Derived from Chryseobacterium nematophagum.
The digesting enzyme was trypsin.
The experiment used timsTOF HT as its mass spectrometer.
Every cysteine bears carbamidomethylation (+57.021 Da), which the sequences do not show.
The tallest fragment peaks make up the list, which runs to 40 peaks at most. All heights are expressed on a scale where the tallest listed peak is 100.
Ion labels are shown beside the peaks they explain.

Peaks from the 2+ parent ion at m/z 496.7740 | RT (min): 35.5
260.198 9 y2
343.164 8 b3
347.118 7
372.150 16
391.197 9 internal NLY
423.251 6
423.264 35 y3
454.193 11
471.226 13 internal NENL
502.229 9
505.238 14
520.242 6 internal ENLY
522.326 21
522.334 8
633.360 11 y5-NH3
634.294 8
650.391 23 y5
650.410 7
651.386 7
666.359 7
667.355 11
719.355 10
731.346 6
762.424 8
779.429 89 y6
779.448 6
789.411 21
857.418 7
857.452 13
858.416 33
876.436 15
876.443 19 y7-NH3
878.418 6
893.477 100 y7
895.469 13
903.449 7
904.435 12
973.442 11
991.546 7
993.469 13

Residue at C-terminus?
Lysine, written K.

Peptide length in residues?
Peptide length = 8 residues.

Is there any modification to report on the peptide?
None to report.

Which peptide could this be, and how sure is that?
VNENLYLK
How sure: secure, 99%